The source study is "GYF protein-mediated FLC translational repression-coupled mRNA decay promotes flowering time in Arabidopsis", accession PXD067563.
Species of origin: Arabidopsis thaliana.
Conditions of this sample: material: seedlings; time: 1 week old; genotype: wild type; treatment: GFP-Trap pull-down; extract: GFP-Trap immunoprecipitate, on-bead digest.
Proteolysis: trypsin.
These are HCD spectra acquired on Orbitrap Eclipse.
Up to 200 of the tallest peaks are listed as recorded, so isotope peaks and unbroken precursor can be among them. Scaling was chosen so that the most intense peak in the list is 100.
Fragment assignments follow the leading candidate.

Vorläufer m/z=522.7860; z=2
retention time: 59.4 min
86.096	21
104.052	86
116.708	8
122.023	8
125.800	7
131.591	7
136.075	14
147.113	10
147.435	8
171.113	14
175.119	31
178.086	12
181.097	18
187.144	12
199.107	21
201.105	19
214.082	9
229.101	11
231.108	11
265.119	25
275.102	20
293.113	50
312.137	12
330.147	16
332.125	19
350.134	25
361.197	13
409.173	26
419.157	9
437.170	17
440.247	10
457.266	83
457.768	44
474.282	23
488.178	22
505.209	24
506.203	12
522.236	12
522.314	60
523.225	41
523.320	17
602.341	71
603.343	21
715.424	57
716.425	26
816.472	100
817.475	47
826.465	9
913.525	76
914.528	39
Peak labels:
175.119,y1 +R
361.197,y2 +W
474.282,y3 +L
602.341,y4 +Q
715.424,y5 +I
816.472,y6 +T
913.525,y7 +P
457.266,y7^2+
229.101,b2 +MP
330.147,b3 +T
312.137,b3-H2O
201.105,a2
171.113,internal PT-CO
181.097,internal PT-H2O
199.107,internal PT
440.247,internal PTIQ
86.096,imm(L/I)
104.052,imm(M)
457.768,y7^2+ iso1
603.343,y4 iso1
716.425,y5 iso1
817.475,y6 iso1
914.528,y7 iso1
Best match: MPTIQLWR (99%)
Formula: C48H77N13O11S; Error: -1.1 ppm; Share of listed intensity explained: 63%; Cleavages seen: 7 of 7; Neutral mass: 1043.557 Da